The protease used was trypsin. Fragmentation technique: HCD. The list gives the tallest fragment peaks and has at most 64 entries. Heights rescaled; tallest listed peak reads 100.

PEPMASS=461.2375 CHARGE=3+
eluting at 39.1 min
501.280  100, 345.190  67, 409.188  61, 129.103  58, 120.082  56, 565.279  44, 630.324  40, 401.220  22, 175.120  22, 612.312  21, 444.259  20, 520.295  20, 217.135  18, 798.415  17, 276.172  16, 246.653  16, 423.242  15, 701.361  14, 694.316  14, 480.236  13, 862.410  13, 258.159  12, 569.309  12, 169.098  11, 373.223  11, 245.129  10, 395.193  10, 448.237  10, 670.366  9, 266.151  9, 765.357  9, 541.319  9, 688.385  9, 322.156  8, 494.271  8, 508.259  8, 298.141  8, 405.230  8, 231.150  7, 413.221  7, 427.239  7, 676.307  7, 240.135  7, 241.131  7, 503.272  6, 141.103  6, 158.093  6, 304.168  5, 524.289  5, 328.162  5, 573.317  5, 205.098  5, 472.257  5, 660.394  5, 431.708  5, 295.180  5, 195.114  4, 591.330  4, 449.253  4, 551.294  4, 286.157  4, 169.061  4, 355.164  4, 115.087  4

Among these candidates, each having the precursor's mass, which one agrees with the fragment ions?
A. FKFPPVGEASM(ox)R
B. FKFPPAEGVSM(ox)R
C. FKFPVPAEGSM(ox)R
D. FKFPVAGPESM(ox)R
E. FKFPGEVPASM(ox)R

Option: B; peptide: FKFPPAEGVSM(ox)R. Compare the matched b and y ions: 11 for A, 15 for B, 10 for C, 10 for D and 10 for E.

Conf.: 98%
Annotated peaks: Imm-F 120.082, y1-17 158.093, y1 175.120, y3^2+ 205.098, b2-18 258.159, internal PPA 266.151, b2 276.172, internal PAE 298.141, y2 322.156, y3-64 345.190, internal PAEG 355.164, internal KFP 373.223, internal PPAE 395.193, b3-18 405.230, y3 409.188, internal FPPA 413.221, b3 423.242, y8^2+ 431.708, y4-64 444.259, y9-64^2+ 448.237, y9^2+ 480.236, y5-64 501.280, b4-17 503.272, y4 508.259, b4 520.295, y5 565.279, y6-64 630.324, a6 660.394, y6-18 676.307, b6 688.385, y6 694.316, y7-64 701.361, y7 765.357, y8-64 798.415, y8 862.410